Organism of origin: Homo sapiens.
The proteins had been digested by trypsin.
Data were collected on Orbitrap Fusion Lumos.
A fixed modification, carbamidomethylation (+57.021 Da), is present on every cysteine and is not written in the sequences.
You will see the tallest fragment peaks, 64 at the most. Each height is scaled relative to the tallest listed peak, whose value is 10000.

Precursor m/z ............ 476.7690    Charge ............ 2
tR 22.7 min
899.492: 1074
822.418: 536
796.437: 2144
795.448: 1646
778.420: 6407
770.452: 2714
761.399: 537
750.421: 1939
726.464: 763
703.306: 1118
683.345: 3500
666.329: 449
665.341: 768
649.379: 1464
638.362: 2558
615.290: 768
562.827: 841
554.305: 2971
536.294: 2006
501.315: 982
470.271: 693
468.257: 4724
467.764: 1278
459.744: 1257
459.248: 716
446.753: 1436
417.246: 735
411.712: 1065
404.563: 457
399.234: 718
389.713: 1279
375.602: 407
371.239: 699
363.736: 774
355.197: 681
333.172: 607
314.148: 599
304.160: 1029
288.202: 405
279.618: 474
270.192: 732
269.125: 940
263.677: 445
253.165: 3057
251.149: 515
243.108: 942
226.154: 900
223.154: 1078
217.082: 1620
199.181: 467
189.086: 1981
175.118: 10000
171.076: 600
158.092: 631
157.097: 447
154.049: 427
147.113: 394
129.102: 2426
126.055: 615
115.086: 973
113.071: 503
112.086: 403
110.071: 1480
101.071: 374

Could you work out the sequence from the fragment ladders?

Precursor at m/z 476.7690 and 2+, hence neutral mass 951.523 Da.

The y ladder begins at 19.018 (water plus a proton) and is read from the C-terminus:
y1 175.118: +156.100 = R
y2 304.160: +129.042 = E
y3 417.246: +113.086 = L/I
y4 554.305: +137.059 = H
y5 683.345: +129.040 = E
Spacing between the final y ion and MH+: 269.19 = possibly L/I + R (order not shown)

b ladder, read from the N-terminal end, beginning with a proton (1.007):
b2 270.192: +269.185 = possibly L/I + R (order not shown)
b3 399.234: +129.042 = E
b4 536.294: +137.060 = H
b5 649.379: +113.085 = L/I
b6 778.420: +129.041 = E
Remainder from the last b ion to MH+ minus water: 156.10 = R

Combined: {269.185}EHLER. These steps give only the mass of each gap. L stands for leucine or isoleucine, which have the same mass.

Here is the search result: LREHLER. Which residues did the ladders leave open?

269.185 Da is LR, whose residues add up to 269.185.
Calculated mass 951.525 Da; observed 951.523 Da.

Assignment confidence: firm, 99%
Matched peaks: y1 175.118, y2 304.160, y3 417.246, y4 554.305, y5 683.345, b2 270.192, b3 399.234, b4 536.294, b5 649.379, b6 778.420, b6²⁺ 389.713, y1-NH3 158.092, y5-H2O 665.341, y5-H2O²⁺ 333.172, y6-NH3 822.418, y6-NH3²⁺ 411.712, b2-NH3 253.165, b6-NH3 761.399, a3 371.239, a6 750.421, prec-H2O²⁺ 467.764, prec-NH3²⁺ 468.257, internal HL-CO 223.154, internal HL 251.149, Imm-H 110.071, Imm-R-NH3 112.086